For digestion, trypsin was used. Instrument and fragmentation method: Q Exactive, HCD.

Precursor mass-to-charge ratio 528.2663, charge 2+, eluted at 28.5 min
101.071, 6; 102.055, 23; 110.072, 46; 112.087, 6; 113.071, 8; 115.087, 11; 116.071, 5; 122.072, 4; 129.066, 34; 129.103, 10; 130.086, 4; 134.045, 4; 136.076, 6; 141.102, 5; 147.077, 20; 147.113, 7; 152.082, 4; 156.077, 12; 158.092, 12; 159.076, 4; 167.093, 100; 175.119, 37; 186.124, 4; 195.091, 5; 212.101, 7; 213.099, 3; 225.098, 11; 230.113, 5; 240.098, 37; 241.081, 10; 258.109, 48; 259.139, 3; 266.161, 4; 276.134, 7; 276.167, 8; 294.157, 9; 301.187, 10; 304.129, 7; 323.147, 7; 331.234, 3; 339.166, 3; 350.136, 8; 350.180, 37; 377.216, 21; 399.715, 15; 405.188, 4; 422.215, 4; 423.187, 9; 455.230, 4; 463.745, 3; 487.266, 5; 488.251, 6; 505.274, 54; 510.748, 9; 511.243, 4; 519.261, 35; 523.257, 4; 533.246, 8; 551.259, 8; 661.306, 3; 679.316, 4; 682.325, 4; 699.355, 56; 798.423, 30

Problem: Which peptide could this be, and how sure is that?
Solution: {"EQVH(cam)QTTR": 0.90}

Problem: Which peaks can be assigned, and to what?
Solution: 101.071: immonium Q, 102.055: a1, 110.072: immonium H, 112.087: immonium R-NH3, 158.092: y1-NH3, 175.119: y1, 230.113: a2, 240.098: b2-H2O, 241.081: b2-NH3, 258.109: b2, 259.139: y2-NH3, 266.161: int VH(cam)-CO, 276.134: b4++, 276.167: y2, 294.157: int VH(cam), 323.147: int H(cam)Q, 339.166: b3-H2O, 350.180: y5++, 377.216: y3, 399.715: y6++, 422.215: int QVH(cam), 455.230: y7-NH3++, 463.745: y7++, 487.266: y4-H2O, 488.251: y4-NH3, 505.274: y4, 519.261: precursor-H2O++, 533.246: b4-H2O, 551.259: b4, 661.306: b5-H2O, 679.316: b5, 682.325: y5-NH3, 699.355: y5, 798.423: y6

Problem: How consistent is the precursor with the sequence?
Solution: Referenced to the computed m/z of 528.2651, the error is +2.3 ppm.